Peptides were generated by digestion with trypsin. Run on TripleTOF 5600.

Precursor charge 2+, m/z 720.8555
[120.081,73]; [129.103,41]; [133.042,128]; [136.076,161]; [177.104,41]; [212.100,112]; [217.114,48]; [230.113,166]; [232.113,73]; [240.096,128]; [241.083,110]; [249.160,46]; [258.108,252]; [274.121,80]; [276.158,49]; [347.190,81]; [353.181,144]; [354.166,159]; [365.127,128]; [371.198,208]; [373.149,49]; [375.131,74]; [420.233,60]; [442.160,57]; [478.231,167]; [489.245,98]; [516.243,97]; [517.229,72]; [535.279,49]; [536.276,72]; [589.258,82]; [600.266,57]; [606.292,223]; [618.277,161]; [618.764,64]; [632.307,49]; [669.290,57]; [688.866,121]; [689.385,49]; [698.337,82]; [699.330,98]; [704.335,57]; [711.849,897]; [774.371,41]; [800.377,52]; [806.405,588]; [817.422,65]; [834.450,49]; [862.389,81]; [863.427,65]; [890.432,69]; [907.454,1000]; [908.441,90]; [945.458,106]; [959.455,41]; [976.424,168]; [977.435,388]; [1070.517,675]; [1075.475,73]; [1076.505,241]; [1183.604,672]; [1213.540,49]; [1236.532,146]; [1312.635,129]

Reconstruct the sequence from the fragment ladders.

The precursor, m/z 720.8555 with charge state 2+, has neutral mass 1439.696 Da.

y series, C-terminal end first, starting from the mass of water plus a proton (19.018):
y2 276.158: +257.140 = a gap that fits E + K, or R + T (order open)
y3 347.190: +71.032 = A
y4 478.231: +131.041 = M
y5 606.292: +128.061 = Q
y7 806.405: +200.113 = a gap that fits L/I + S, or T + V (order open)
y8 907.454: +101.049 = T
y9 1070.517: +163.063 = Y
y10 1183.604: +113.087 = L/I
y11 1312.635: +129.031 = E
Gap between the last y ion and the whole peptide (MH+): 128.07 = Q

Here is the b series, read from the N-terminus and starting from a proton (1.007):
b2 258.108: +257.101 = a gap that fits A + W, or C(+57.02) + P, or E + Q (order open)
b3 371.198: +113.090 = L/I

Putting the steps together: QELYT[gap 200.113]QMA[gap 257.140]. This is not a full sequence. Read L as L or I.

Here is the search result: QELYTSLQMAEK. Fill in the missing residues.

200.113: SL, 200.116 by calculation
257.140: EK, 257.138 by calculation
Total: 1439.697 Da calculated, 1439.696 Da from the precursor.

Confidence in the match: high, 99%
Interpreted peaks: 276.158 = y2; 347.190 = y3; 478.231 = y4; 606.292 = y5; 806.405 = y7; 907.454 = y8; 1070.517 = y9; 1183.604 = y10; 1312.635 = y11; 258.108 = b2; 371.198 = b3; 129.103 = y1-H2O; 589.258 = y5-NH3; 890.432 = y8-NH3; 240.096 = b2-H2O; 241.083 = b2-NH3; 353.181 = b3-H2O; 354.166 = b3-NH3; 516.243 = b4-H2O; 517.229 = b4-NH3; 618.277 = b5-NH3; 704.335 = b6-H2O; 945.458 = b8-H2O; 1076.505 = b9-H2O; 230.113 = a2; 711.849 = parent-H2O++; 136.076 = immonium Y